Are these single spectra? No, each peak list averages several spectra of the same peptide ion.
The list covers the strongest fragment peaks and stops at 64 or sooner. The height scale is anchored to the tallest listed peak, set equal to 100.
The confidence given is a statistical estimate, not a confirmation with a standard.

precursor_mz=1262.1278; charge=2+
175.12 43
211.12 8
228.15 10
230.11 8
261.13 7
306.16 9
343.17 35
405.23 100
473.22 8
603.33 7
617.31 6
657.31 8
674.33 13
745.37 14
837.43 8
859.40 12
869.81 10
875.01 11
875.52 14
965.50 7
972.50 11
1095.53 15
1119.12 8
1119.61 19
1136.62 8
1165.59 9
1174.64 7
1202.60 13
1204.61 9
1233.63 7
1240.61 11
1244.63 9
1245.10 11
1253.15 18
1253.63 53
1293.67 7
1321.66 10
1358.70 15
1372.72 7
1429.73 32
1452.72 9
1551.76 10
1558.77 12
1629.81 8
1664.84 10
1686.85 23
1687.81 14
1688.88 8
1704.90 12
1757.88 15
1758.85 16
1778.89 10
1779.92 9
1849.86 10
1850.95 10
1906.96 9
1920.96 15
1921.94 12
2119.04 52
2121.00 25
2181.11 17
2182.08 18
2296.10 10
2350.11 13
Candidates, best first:
- ARDFLYAGAEAGVMVLNAGPDVMR	high
Modifications: none
Calculated mass: 2522.2410 Da
Intensity explained: 73%
Cleavages seen: 19 of 23
Annotated peaks:
405.23 y3
1253.63 prec-NH3^2
2119.04 b21
175.12 y1
343.17 b3
1429.73 y14
1686.85 y17
1253.15 prec-H2O^2
2182.08 y21 isotope
2181.11 y21
1920.96 y19
1358.70 y13
1757.88 y18
745.37 y7
1202.60 y11
674.33 y6
1921.94 y19 isotope
1558.77 y15
859.40 y8
972.50 y9
228.15 b2
1321.66 b13
1551.76 b15
1778.89 b17
2296.10 y22
1664.84 b16
1906.96 b19
1452.72 b14
306.16 y2
1779.92 b17 isotope
1165.59 b11
1204.61 b12-H2O
473.22 b4-NH3
211.12 b2-NH3
1629.81 y16
657.31 y6-NH3
837.43 b7
603.33 b5
1293.67 a13
965.50 b9
617.31 y5

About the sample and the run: The biological material was derived from Escherichia coli. Tandem mass spectra were obtained by HCD.